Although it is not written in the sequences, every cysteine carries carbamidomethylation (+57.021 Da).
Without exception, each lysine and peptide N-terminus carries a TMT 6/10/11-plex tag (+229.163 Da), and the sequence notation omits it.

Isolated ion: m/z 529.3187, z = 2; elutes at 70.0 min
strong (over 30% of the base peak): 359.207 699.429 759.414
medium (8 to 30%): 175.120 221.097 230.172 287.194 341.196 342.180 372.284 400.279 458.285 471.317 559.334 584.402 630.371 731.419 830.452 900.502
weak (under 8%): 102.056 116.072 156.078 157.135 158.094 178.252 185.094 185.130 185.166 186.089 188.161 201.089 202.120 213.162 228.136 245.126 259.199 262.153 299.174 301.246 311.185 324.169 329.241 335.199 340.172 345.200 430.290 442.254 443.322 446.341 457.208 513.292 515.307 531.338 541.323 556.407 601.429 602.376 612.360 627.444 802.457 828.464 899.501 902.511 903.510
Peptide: GIALDPSR - high, 99%
PTMs: only the fixed ones
Error: +9.3 ppm
Cleavages seen: 7 of 7
Species: Desulfitobacterium hafniense
Precursor neutral mass: 1056.623 Da
Order not fixed by the main ion series: none
Fragment annotation:
175.120 y1
262.153 y2
359.207 y3
287.194 b1
400.279 b2
471.317 b3
584.402 b4
699.429 b5
158.094 y1-NH3
245.126 y2-NH3
341.196 y3-H2O
342.180 y3-NH3
457.208 y4-NH3
259.199 a1
372.284 a2
443.322 a3
556.407 a4
157.135 int(IA-CO)
185.094 int(PS)
185.130 int(IA)
230.172 whole tag

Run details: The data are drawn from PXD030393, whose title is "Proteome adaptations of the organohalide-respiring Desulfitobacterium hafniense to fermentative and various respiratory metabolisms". Material from Desulfitobacterium hafniense DCB-2 was analysed. Recorded for this sample: strain: DCB-2; material: cells; extract: OFF-Gel peptide fraction; fraction: 02. The peptides come from proteins digested with trypsin. Precursors were fragmented using HCD; instrument: Orbitrap Fusion Lumos.